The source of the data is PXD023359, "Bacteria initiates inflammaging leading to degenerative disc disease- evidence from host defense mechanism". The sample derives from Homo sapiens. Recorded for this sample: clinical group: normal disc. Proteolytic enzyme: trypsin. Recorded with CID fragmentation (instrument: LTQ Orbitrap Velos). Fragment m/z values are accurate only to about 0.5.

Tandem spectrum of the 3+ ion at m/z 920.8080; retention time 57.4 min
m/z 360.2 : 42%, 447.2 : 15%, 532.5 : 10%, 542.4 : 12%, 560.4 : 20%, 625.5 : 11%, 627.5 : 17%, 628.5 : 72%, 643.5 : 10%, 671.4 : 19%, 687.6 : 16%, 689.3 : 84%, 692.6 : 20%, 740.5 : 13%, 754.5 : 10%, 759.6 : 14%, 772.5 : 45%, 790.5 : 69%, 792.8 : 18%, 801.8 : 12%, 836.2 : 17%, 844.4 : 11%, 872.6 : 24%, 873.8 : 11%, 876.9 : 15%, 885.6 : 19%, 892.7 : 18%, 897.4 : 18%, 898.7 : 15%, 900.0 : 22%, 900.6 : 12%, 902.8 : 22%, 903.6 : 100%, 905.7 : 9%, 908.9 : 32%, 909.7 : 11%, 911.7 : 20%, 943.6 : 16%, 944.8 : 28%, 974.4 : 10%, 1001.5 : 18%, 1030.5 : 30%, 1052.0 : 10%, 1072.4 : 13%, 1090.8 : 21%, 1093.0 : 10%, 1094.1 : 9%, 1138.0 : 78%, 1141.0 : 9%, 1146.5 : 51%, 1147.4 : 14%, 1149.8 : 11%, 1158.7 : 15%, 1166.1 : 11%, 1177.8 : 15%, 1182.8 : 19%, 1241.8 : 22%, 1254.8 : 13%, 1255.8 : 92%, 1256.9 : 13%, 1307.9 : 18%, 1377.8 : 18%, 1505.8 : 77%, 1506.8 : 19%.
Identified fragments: -
Putative IDs: unknown
Measured neutral mass: 2759.402 Da